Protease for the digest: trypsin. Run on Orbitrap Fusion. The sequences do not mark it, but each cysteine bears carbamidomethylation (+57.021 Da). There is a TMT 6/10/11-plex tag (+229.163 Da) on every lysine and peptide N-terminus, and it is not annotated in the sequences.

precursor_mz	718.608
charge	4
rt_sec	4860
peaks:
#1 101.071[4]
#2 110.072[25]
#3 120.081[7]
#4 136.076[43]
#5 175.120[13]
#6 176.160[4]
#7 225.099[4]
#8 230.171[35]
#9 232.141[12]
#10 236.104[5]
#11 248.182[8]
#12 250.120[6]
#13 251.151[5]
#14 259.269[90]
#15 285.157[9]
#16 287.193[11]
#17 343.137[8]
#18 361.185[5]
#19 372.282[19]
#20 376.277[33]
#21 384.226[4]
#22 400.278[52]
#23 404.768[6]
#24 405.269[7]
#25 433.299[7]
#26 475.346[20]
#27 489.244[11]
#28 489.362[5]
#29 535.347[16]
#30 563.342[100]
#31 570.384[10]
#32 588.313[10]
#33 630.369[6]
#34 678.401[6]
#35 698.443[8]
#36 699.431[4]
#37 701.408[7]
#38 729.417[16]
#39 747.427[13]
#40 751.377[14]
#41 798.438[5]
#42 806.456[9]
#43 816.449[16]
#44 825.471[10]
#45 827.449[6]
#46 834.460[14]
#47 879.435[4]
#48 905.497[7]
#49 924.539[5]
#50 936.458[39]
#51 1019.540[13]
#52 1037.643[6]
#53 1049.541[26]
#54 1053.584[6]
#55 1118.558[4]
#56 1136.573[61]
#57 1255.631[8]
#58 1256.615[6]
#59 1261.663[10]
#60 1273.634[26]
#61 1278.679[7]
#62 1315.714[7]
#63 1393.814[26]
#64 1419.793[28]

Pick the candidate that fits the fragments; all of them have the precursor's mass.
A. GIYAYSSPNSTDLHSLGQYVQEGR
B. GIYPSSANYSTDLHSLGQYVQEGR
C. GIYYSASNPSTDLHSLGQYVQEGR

Choose B, GIYPSSANYSTDLHSLGQYVQEGR.

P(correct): 0.99
Peak assignments: 175.120 y1, 232.141 y2, 361.185 y3, 489.244 y4, 588.313 y5, 751.377 y6, 879.435 y7, 936.458 y8, 1049.541 y9, 1136.573 y10, 1273.634 y11, 287.193 b1, 400.278 b2, 563.342 b3, 747.427 b5, 834.460 b6, 905.497 b7, 1019.540 b8, 1118.558 y10-H2O, 1255.631 y11-H2O, 1256.615 y11-NH3, 729.417 b5-H2O, 816.449 b6-H2O, 372.282 a2, 535.347 a3, 225.099 int HS, 251.151 int LH, 101.071 immonium Q, 110.072 immonium H, 136.076 immonium Y, 230.171 intact tag